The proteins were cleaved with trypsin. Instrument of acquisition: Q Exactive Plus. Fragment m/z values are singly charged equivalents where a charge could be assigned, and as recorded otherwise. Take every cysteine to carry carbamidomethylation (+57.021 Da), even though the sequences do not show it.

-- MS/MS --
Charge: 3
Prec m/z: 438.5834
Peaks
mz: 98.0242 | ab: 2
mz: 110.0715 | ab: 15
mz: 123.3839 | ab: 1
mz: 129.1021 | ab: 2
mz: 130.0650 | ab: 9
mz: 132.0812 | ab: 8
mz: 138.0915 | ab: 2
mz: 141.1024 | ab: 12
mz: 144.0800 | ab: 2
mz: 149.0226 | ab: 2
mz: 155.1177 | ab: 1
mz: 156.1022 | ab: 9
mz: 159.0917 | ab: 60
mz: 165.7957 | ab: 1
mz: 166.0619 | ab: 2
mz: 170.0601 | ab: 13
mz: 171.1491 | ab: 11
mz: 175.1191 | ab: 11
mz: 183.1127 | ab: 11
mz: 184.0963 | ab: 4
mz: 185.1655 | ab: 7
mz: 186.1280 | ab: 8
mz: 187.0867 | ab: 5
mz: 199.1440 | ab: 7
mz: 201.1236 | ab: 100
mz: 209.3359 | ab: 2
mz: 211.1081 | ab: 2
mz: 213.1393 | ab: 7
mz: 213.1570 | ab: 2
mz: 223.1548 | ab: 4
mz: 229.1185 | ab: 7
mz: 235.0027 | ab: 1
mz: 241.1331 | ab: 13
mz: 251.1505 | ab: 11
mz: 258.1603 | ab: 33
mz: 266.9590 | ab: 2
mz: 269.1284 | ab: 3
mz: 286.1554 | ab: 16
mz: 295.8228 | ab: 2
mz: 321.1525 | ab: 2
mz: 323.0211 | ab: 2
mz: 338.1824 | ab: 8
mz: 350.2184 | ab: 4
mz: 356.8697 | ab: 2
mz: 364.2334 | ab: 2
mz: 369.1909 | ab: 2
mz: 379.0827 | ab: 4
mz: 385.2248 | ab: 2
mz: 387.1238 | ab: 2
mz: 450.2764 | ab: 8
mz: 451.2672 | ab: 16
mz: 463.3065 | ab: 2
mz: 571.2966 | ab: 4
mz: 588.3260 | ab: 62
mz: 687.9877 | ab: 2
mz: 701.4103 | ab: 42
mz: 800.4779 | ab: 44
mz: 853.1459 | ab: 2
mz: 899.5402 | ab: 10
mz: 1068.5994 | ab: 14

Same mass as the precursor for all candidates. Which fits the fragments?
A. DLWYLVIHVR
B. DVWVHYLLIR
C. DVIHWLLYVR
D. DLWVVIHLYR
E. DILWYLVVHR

Choice D (DLWVVIHLYR). Count of matched b and y ions: 4 for A, 1 for B, 1 for C, 9 for D and 2 for E.

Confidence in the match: confident
Interpreted peaks: 175.12 y1, 338.18 y2, 451.27 y3, 588.33 y4, 701.41 y5, 800.48 y6, 899.54 y7, 450.28 y7²⁺, 229.12 b2, 321.15 y2-NH3, 571.30 y4-NH3, 286.16 y4-NH3²⁺, 1068.60 y8-NH3, 211.11 b2-H2O, 201.12 a2, 171.15 int. VV-CO, 199.14 int. VV, 223.15 int. IH-CO, 251.15 int. IH, 350.22 int. VIH, 364.23 int. IHL, 385.22 int. WVV, 463.31 int. VIHL, 110.07 immonium H, 159.09 immonium W